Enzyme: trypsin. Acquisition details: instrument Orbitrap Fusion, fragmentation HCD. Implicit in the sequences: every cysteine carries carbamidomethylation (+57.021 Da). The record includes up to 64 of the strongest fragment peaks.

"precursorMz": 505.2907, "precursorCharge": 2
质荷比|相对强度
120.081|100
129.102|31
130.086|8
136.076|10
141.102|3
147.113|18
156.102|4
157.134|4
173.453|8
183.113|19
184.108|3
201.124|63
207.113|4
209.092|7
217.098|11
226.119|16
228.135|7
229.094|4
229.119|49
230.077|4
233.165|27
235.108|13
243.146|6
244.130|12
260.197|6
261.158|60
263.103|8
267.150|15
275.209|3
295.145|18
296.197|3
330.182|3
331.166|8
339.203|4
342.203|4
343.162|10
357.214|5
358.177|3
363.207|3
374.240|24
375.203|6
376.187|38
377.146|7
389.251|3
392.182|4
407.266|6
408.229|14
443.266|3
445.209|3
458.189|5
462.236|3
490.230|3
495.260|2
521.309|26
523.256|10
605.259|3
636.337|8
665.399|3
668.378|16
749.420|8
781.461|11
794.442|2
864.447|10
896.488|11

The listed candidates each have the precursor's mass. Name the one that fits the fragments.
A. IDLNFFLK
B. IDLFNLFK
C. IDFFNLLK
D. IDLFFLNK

Candidate D: IDLFFLNK. The matched b and y ions number 8 for A, 9 for B, 7 for C and 11 for D.

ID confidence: 0.99
Peak labels: 147.113 = y1; 261.158 = y2; 374.240 = y3; 521.309 = y4; 668.378 = y5; 781.461 = y6; 896.488 = y7; 229.119 = b2; 342.203 = b3; 636.337 = b5; 749.420 = b6; 129.102 = y1-H2O; 130.086 = y1-NH3; 243.146 = y2-H2O; 244.130 = y2-NH3; 357.214 = y3-NH3; 201.124 = a2; 228.135 = int(LN); 267.150 = int(FF-CO); 295.145 = int(FF); 375.203 = int(FLN); 408.229 = int(LFF); 523.256 = int(DLFF); 120.081 = imm(F)
Probably co-isolated: FDLNDFLK/2 at m/z 506.26, with 260.197 = y2; 263.103 = b2; 376.187 = b3; 407.266 = y3; 490.230 = b4; 605.259 = b5; 864.447 = y7